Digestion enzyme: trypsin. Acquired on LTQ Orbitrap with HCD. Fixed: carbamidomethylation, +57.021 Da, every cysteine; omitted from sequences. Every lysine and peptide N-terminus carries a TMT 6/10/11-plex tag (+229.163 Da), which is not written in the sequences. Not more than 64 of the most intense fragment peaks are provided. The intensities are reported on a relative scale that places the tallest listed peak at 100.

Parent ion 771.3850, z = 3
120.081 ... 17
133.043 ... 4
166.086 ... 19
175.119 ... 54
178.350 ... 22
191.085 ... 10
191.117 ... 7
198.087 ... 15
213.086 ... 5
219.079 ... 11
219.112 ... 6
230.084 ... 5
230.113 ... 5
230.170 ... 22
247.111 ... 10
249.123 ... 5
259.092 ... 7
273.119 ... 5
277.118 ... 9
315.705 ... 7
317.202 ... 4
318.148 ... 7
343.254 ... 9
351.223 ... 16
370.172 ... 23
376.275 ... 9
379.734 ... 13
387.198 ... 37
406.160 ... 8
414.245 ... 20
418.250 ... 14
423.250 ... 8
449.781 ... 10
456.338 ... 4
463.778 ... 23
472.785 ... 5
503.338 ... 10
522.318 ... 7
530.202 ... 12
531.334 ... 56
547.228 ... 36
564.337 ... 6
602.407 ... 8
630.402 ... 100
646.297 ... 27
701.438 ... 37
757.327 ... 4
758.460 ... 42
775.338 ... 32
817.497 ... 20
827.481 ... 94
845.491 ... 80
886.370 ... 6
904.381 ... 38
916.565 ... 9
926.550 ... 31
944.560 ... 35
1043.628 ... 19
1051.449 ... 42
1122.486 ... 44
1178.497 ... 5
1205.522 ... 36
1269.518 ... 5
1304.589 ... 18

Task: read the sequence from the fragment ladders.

The uncharged mass of the precursor at m/z 771.3850 (3+) is 2311.133 Da.

For the y series, read from the C-terminus and start from water plus a proton (19.018):
y1 175.119: +156.101 = R
y3 387.198: +212.079 = possibly D + P (order not shown)
y4 547.228: +160.030 = C(+57.02)
y5 646.297: +99.069 = V
y6 775.338: +129.041 = E
y7 904.381: +129.043 = E
y8 1051.449: +147.068 = F
y9 1122.486: +71.037 = A
y10 1269.518: +147.032 = M(+15.99)
How far from the last y ion to MH+? 1042.62 = an open gap

b series, N-terminal end first, starting from the mass of a proton (1.007):
b1 317.202: +316.195 = S with the terminal +229.16
b2 418.250: +101.048 = T
b3 531.334: +113.084 = L/I
b4 630.402: +99.068 = V
b5 701.438: +71.036 = A
b6 758.460: +57.022 = G
b7 845.491: +87.031 = S
b8 944.560: +99.069 = V
b9 1043.628: +99.068 = V

These steps get as far as STLVAGSVVM[+15.9949]AFEEVC{212.079}R, leaving the gaps open. Read L as L or I.

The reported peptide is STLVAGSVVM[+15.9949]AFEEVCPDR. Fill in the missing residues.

Gap 212.079 -> PD (212.080)
The peptide's calculated mass is 2311.139 Da.

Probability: 0.99
Ion assignments: {"F immonium": 120.081, "C(cam) immonium": 133.043, "y1": 175.119, "int. M[+15.9949]A-CO": 191.085, "int. AF-CO": 191.117, "int. PD": 213.086, "int. M[+15.9949]A": 219.079, "int. AF": 219.112, "intact tag": 230.170, "int. VM[+15.9949]": 247.111, "int. FE-CO": 249.123, "int. EE": 259.092, "y2-NH3": 273.119, "int. FE": 277.118, "b1": 317.202, "int. VM[+15.9949]A": 318.148, "y3-NH3": 370.172, "y3": 387.198, "int. FEE": 406.160, "b2": 418.250, "a3": 503.338, "y4-NH3": 530.202, "b3": 531.334, "y4": 547.228, "a4": 602.407, "b4": 630.402, "y5": 646.297, "b5": 701.438, "y6-H2O": 757.327, "b6": 758.460, "y6": 775.338, "a7": 817.497, "b7-H2O": 827.481, "b7": 845.491, "y7-H2O": 886.370, "y7": 904.381, "a8": 916.565, "b8-H2O": 926.550, "b8": 944.560, "b9": 1043.628, "y8": 1051.449, "y9": 1122.486, "y10-CH4SO": 1205.522, "y10": 1269.518, "y11-CH4SO": 1304.589}